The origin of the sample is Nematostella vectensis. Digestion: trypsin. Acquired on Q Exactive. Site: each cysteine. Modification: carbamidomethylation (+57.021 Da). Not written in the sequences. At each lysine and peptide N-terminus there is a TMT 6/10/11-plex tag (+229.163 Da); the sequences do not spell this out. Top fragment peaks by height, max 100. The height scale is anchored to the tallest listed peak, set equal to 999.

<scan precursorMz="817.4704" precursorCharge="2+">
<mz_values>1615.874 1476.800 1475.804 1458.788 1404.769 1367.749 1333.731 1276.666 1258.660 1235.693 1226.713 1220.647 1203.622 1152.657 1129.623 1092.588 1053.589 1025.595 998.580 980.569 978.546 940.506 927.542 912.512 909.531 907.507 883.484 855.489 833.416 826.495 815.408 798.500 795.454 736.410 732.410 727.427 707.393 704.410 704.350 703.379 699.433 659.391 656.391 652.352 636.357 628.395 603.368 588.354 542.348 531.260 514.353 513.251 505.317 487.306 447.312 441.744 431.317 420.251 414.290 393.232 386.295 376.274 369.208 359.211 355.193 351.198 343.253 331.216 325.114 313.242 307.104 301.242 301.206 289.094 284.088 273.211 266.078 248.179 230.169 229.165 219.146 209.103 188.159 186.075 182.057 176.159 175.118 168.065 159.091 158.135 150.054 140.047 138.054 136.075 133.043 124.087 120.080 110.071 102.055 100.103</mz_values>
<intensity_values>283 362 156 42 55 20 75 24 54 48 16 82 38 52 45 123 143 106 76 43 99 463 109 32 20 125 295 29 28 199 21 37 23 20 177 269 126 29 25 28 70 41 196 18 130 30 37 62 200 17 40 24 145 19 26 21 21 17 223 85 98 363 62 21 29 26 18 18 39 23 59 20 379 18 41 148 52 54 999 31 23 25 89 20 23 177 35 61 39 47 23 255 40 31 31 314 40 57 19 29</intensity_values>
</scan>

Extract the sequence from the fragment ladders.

A precursor at m/z 817.4704 with charge 2+ means a neutral mass of 1632.926 Da.

y ions read from the C-terminal end; the starting point is water plus a proton (19.018):
y1 376.274: +357.256 = K(+229.16)
y2 505.317: +129.043 = E
y3 636.357: +131.040 = M
y4 707.393: +71.036 = A
y6 907.507: +200.114 = perhaps L/I + S, or T + V (order unknown)
y7 978.546: +71.039 = A
y8 1092.588: +114.042 = N
y9 1220.647: +128.059 = Q
y10 1333.731: +113.084 = L/I
The gap from the last y ion to the whole peptide (MH+) is 300.20, which corresponds to A with the terminal +229.16

The b-ion series, read from the N-terminus, with a start of 1.007 (one proton):
b1 301.206: +300.199 = A with the terminal +229.16
b2 414.290: +113.084 = L/I
b3 542.348: +128.058 = Q
b4 656.391: +114.043 = N
b5 727.427: +71.036 = A
b6 826.495: +99.068 = V
b7 927.542: +101.047 = T
b8 998.580: +71.038 = A
b9 1129.623: +131.043 = M
b10 1258.660: +129.037 = E
From the final b ion to the whole peptide (MH+ minus water): 357.26 = K(+229.16)

Peptide: ALQNAVTAMEK | calculated mass: 1632.927 Da. The steps do not tell L from I, so the letters chosen there are not shown by the ladders.

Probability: 99%
Fragment ions: 230.169 [cleaved tag]; 301.206 [b1]; 376.274 [y1]; 727.427 [b5]; 414.290 [b2]; 542.348 [b3]; 826.495 [b6]; 656.391 [b4]; 273.211 [a1]; 505.317 [y2]; 636.357 [y3]; 707.393 [y4]; 907.507 [y6]; 1092.588 [y8]; 927.542 [b7]; 978.546 [y7]; 386.295 [a2]; 1220.647 [y9]; 998.580 [b8]; 1333.731 [y10]; 699.433 [a5]; 1258.660 [b10]; 1129.623 [b9]; 980.569 [b8-H2O]; 514.353 [a3]; 1203.622 [y9-NH3]; 798.500 [a6]; 628.395 [a4]; 909.531 [b7-H2O]; 102.055 [Imm-E]; 487.306 [y2-H2O]